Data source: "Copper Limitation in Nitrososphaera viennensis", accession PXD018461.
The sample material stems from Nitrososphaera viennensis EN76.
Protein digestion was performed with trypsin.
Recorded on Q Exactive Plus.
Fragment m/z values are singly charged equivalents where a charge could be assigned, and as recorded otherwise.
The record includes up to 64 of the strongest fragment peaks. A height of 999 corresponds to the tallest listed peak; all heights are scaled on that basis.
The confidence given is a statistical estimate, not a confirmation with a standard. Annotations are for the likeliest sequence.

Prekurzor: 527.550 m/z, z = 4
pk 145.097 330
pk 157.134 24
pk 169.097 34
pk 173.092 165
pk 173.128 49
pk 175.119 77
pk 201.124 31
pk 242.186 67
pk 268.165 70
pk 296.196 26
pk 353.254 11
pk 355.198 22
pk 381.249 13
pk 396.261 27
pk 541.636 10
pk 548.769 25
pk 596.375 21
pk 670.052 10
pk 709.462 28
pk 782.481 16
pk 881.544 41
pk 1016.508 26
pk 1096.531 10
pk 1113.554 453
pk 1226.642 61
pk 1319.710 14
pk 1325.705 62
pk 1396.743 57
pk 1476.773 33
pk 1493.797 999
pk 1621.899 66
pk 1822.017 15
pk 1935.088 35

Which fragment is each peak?
ion	m/z
y1 +R	175.119
y8	1016.508
y9 +P	1113.554
y10 +L	1226.642
y11 +V	1325.705
y12 +A	1396.743
y13 +P	1493.797
y14 +K	1621.899
y16 +SL	1822.017
y17 +I	1935.088
b2 +TA	173.092
b8	782.481
b9 +V	881.544
y9-NH3	1096.531
y9-NH3++	548.769
y13-NH3	1476.773
b3-H2O	268.165
b4-H2O	355.198
b6-H2O	596.375
a2	145.097
int PA	169.097
int IS-CO	173.128
int IS	201.124
int LK	242.186
int PAVL	381.249
int KPAV	396.261

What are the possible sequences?
TAISLKPAVLPNTFGRHER
Assignment confidence: 0.99

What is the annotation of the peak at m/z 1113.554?
The peak at m/z 1113.554 comes from y9, that is, the last 9 residues (PNTFGRHER), charge 1+.